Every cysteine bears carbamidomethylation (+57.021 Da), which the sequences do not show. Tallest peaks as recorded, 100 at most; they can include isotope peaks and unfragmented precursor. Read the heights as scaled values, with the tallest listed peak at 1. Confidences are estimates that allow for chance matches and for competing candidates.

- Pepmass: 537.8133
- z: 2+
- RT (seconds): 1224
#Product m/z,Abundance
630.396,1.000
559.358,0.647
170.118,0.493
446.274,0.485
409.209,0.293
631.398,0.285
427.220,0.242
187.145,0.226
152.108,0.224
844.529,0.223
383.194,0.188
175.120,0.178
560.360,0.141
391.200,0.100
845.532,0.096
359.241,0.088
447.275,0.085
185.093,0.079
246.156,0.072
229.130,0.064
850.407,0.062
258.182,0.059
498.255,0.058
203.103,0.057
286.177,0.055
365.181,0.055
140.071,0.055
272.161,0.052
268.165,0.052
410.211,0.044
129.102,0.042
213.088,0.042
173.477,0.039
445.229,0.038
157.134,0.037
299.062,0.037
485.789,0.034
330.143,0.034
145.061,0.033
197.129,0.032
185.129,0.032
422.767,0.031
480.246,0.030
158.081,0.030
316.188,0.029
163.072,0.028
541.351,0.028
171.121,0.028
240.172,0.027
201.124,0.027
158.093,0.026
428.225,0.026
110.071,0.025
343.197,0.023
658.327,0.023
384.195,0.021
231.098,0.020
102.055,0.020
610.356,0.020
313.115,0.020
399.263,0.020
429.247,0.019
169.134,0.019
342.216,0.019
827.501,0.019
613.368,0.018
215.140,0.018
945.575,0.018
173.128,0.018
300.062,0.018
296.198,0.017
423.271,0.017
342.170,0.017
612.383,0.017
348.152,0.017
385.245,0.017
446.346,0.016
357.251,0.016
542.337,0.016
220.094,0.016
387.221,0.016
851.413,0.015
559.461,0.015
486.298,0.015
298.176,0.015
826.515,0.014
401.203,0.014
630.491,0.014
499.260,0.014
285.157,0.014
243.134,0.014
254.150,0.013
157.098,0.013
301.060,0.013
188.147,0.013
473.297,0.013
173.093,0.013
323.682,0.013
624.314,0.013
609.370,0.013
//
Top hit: ETK(+86.04)ALSLAR [0.90]
Elemental formula: C46H83N13O16; Calculated monoisotopic mass: 1073.6081 Da; Mass error: +3.7 ppm; Explained intensity: 62%; Cleavages seen: 8 of 8; Precursor neutral mass: 1073.612 Da; Stretches of unproven order: none
Matched peaks: y1 175.120, y2 246.156, y3 359.241, y4 446.274, y5 559.358, y6 630.396, y7 844.529, y7++ 422.767, y8 945.575, b2 231.098, b3 445.229, y1-NH3 158.093, y2-NH3 229.130, y3-NH3 342.216, y4-NH3 429.247, y5-H2O 541.351, y6-H2O 612.383, y6-NH3 613.368, y7-H2O 826.515, y7-NH3 827.501, b2-H2O 213.088, b3-H2O 427.220, b4-H2O 498.255, a1 102.055, a2 203.103, AL-CO internal 157.134, LS-CO internal 173.128, AL internal 185.129, LS internal 201.124, ALS-H2O internal 254.150, K(+86.04)A-CO internal 258.182, ALS internal 272.161, K(+86.04)A internal 286.177, TK(+86.04)-H2O internal 298.176, TK(+86.04) internal 316.188, ALSL internal 385.245, K(+86.04)AL internal 399.263, y7++ isotope 423.271, b3-H2O isotope 428.225, y4 isotope 447.275, b4-H2O isotope 499.260, y5 isotope 560.360, y6 isotope 631.398, y7 isotope 845.532

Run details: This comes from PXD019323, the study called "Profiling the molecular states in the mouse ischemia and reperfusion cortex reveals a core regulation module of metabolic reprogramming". The sample material stems from Mus musculus. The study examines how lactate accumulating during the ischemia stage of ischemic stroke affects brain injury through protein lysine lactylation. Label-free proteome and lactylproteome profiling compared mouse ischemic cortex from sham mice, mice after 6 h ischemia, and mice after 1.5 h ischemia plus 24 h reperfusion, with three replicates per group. Digestion was done with trypsin. The instrument in this experiment was Q Exactive Plus; ions were fragmented by HCD.